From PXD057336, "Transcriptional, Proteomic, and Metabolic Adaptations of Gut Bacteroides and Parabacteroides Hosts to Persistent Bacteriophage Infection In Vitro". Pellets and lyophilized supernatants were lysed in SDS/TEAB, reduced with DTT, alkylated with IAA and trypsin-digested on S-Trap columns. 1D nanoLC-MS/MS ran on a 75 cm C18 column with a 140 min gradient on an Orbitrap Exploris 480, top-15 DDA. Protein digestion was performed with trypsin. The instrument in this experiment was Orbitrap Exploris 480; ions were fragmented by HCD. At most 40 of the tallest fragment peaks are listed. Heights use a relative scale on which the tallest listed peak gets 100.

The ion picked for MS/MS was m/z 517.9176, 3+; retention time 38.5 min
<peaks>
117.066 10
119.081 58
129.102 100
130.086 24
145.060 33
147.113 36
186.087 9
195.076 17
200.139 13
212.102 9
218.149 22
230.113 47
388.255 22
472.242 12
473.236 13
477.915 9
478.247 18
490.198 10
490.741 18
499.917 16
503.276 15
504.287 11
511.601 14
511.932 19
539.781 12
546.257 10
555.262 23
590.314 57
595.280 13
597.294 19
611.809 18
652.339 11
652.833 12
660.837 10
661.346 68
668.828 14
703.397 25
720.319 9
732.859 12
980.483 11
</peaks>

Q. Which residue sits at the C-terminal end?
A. R, that is, arginine.

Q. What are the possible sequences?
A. SGANLEGEAKEQYR
Posterior probability: 99%
Not ruled out: none found

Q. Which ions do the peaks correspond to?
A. 595.280 is y4, 980.483 is y8, 490.741 is y8²⁺, 555.262 is y9²⁺, 611.809 is y10²⁺, 668.828 is y11²⁺, 732.859 is y13²⁺, 145.060 is b2, 546.257 is y9-H2O²⁺, 117.066 is a2

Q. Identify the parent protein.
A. Putative peptidyl-dipeptidase dcp (HMPREF2531_00273, A0A139LV40, Bacteroides intestinalis), residues 162 to 175; the same sequence is also encoded elsewhere (other genes: 6).

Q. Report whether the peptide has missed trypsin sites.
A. 1 skipped, after K10.

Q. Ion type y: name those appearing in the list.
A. y4, y8, y9, y10, y11 and y13.

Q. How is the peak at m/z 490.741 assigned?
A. The ion observed at m/z 490.741 is y8²⁺. It represents the last 8 residues (GEAKEQYR), charge 2+.